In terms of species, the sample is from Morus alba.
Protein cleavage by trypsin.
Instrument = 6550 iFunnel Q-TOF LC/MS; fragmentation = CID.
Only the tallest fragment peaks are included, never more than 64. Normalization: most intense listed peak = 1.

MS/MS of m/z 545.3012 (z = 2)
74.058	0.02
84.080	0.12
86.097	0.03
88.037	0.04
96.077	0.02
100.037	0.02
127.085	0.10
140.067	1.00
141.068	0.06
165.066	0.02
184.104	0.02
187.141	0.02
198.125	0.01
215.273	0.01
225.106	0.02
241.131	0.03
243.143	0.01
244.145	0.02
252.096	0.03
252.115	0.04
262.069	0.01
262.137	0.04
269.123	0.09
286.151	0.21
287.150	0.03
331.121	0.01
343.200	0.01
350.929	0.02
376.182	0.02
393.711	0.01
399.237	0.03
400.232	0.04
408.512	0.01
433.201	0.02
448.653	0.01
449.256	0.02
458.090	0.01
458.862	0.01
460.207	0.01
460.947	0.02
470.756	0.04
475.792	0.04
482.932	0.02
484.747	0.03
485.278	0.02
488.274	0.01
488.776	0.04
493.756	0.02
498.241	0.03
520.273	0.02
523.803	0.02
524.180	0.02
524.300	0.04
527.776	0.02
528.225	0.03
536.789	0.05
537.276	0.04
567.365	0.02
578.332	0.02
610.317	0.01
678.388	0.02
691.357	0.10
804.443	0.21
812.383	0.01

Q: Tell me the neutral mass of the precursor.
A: 1088.588 Da = 2 × (m/z − 1.00728).

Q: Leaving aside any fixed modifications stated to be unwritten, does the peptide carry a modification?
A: Yes, namely carbamylation on K2.

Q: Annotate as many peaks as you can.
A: immonium T at 74.058, immonium K-NH3 at 84.080, immonium L/I at 86.097, y2 at 262.137, b2-NH3 at 269.123, b2 at 286.151, y5-NH3(2+) at 287.150, int. TND at 331.121, y3 at 376.182, b3 at 399.237, y4-NH3 at 460.207, y8(2+) at 488.274, p-NH3(2+) at 536.789, y6 at 691.357, y7 at 804.443

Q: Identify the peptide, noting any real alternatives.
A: NK(carb)ITITNDK, 90%